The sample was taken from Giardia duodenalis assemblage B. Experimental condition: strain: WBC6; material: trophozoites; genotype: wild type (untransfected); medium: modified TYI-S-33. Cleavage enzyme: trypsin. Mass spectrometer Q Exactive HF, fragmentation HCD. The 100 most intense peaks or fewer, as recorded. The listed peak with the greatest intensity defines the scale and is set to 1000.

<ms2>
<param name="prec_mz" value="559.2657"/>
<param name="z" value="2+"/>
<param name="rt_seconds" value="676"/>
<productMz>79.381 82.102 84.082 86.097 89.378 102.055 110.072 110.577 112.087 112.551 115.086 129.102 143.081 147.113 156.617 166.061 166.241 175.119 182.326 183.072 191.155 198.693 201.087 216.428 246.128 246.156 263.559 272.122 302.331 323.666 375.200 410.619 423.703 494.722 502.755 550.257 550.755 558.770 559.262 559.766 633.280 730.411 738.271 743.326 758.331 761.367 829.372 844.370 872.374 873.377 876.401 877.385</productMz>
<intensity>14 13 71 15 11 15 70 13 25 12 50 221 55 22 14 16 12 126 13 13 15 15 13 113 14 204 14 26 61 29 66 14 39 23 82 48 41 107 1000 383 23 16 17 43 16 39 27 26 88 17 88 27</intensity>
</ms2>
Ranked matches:
- AAEAERDEAR: secure, 99%
Modifications: none | Error: +0.8 ppm | Explained intensity: 65% | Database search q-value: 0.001 | From protein: Axoneme-associated protein GASP-180 (QR46_0295, A0A132P0A2) | Residues: 1732-1741 | Precursor neutral mass: 1116.517 Da | Residues the ladder does not order: A4-E5, R6-D7
Fragment ions: 102.06 = Imm-E; 112.09 = Imm-R-NH3; 115.09 = a2; 143.08 = b2; 175.12 = y1; 201.09 = int. AE; 246.16 = y2; 272.12 = b3; 323.67 = y5²⁺; 375.20 = y3; 423.70 = y7²⁺; 550.26 = p-H2O²⁺; 550.76 = p-H2O²⁺ M+1; 559.26 = p²⁺; 559.77 = p²⁺ M+1; 743.33 = b7; 758.33 = y6-NH3; 829.37 = y7-NH3; 872.37 = b8; 873.38 = b8 M+1